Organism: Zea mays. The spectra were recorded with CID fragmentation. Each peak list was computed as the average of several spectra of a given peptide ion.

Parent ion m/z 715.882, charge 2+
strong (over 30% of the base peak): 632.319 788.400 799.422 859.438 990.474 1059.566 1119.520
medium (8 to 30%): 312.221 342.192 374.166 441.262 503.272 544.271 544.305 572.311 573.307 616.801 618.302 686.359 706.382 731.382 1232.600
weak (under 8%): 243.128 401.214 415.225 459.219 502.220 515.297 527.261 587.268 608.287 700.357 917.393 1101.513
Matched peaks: 503.272 [y5], 632.319 [y6 +E], 731.382 [y7 +V], 788.400 [y8 +G], 859.438 [y9 +A], 990.474 [y10 +M], 1119.520 [y11 +E], 1232.600 [y12 +L], 616.801 [y12 2+], 312.221 [b3 +VVL], 441.262 [b4 +E], 700.357 [b7 +MAG], 799.422 [b8 +V], 1101.513 [y11-H2O], 608.287 [y12-NH3 2+], 243.128 [internal LE], 342.192 [internal VLE], 374.166 [internal LEM]
Match: VVLEMAGVEN[+0.9840]ALGK
Estimated confidence: 99%
Mods: deamidation on N10; Calculated monoisotopic mass: 1429.7487 Da; Cleavages seen: 8 of 13